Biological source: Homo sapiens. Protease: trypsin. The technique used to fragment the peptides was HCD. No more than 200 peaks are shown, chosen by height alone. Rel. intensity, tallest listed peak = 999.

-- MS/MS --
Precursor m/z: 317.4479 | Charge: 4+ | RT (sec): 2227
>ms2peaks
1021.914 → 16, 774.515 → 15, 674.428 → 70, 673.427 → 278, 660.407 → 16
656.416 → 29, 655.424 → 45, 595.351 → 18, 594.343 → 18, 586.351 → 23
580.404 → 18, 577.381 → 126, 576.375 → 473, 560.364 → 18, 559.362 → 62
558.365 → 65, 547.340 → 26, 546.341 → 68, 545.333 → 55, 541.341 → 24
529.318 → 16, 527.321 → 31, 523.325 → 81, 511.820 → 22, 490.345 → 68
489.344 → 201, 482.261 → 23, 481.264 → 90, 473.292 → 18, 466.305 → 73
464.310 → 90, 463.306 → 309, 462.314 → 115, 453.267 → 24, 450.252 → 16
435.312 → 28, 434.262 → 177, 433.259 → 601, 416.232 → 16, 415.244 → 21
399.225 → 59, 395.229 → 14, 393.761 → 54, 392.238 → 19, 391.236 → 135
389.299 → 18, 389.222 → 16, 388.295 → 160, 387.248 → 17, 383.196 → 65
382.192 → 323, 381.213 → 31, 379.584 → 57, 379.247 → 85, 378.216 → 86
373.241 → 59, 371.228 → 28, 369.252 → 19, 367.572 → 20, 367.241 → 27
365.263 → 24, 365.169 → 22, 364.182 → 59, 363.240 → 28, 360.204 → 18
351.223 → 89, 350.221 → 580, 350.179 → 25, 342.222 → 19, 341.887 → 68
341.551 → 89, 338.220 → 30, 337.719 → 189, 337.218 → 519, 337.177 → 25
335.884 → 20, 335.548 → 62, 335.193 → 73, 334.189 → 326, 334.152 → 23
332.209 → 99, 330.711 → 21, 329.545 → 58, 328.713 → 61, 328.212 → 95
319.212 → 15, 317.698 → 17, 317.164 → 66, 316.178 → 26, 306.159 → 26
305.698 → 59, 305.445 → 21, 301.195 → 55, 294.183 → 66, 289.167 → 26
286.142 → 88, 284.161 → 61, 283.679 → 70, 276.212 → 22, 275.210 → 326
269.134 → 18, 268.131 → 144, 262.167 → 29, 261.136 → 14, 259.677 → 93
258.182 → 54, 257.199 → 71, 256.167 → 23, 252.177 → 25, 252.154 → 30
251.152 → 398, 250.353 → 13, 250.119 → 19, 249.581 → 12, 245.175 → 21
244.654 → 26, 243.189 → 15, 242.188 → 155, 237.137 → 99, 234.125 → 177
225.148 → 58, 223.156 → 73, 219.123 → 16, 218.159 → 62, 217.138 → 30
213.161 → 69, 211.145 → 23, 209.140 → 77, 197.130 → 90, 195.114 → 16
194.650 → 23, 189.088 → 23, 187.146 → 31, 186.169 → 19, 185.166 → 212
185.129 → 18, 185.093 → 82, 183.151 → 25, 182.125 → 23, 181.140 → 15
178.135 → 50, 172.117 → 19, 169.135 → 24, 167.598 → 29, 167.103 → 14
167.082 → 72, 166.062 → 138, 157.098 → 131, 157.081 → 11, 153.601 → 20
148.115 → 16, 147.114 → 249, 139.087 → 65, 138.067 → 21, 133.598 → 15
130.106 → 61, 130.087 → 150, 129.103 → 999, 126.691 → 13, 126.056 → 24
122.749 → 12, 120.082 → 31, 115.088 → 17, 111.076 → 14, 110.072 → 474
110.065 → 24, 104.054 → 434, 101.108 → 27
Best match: MLHVLPSTIKK - 0.99
Molecular formula: C58H103N15O14S
Monoisotopic mass: 1265.7530 Da
Error: +7.5 ppm
Intensity explained: 56%
Protein's organism: Homo sapiens
Fragment assignments: 101.108 [immonium K]; 104.054 [immonium M]; 110.072 [immonium H]; 111.076 [immonium H M+1]; 129.103 [y1-H2O]; 130.087 [y1-NH3]; 130.106 [y1-H2O M+1]; 147.114 [y1]; 194.650 [y3(2+)]; 217.138 [a2]; 225.148 [y6(3+)]; 245.175 [y4(2+)]; 257.199 [y2-H2O]; 258.182 [y2-NH3]; 268.131 [internal-PST-H2O]; 269.134 [internal-PST-H2O M+1]; 275.210 [y2]; 276.212 [y2 M+1]; 286.142 [internal-PST]; 328.212 [y6-H2O(2+)]; 328.713 [y6-H2O(2+) M+1]; 337.218 [y6(2+)]; 337.719 [y6(2+) M+1]; 338.220 [y6(2+) M+2]; 341.551 [y9(3+)]; 341.887 [y9(3+) M+1]; 342.222 [y9(3+) M+2]; 350.221 [internal-LHV]; 351.223 [internal-LHV M+1]; 364.182 [b3-H2O]; 379.247 [y10(3+)]; 379.584 [y10(3+) M+1]; 382.192 [b3]; 383.196 [b3 M+1]; 388.295 [y3]; 389.299 [y3 M+1]; 393.761 [y7(2+)]; 399.225 [internal-LPST]; 453.267 [a4]; 463.306 [internal-LHVL]; 464.310 [internal-LHVL M+1]; 481.264 [b4]; 489.344 [y4]; 490.345 [y4 M+1]; 511.820 [y9(2+)]; 527.321 [internal-PSTIK]; 558.365 [y5-H2O]; 559.362 [y10-H2O(2+)]; 576.375 [y5]; 577.381 [y5 M+1]; 594.343 [b5]; 655.424 [y6-H2O]; 673.427 [y6]; 674.428 [y6 M+1]